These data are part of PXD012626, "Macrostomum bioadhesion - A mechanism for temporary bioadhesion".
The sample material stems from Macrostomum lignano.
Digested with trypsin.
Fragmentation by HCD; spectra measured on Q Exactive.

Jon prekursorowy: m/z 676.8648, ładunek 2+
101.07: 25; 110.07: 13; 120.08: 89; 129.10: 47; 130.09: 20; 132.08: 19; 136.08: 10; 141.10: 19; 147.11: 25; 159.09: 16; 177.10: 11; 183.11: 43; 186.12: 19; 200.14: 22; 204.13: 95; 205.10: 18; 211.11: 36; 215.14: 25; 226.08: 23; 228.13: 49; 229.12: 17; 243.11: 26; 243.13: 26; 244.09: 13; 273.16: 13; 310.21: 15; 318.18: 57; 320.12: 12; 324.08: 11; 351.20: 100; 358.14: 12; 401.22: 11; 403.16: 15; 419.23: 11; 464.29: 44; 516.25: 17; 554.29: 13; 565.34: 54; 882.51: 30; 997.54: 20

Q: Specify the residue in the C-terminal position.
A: Lysine, K.

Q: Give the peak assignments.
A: 101.07: Q immonium | 120.08: F immonium | 129.10: y1-H2O | 130.09: y1-NH3 | 147.11: y1 | 177.10: int. GF-CO | 186.12: y2-H2O | 200.14: a2 | 204.13: y2 | 205.10: int. GF | 211.11: b2-NH3 | 215.14: int. LT | 228.13: b2 | 243.11: int. NQ | 244.09: int. QD | 318.18: int. GFL | 320.12: int. DGF | 351.20: y3 | 358.14: int. NQD | 419.23: int. GFLT | 464.29: y4 | 554.29: y10-H2O^2+ | 565.34: y5 | 882.51: y8 | 997.54: y9

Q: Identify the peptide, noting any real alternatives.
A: INQDGFLTLFGK (99%)

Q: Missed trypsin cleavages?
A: Missed sites: 0.

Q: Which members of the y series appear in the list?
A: y1, y2, y3, y4, y5, y8 and y9.

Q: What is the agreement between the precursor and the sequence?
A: Computed m/z 676.8641, giving +1.1 ppm error.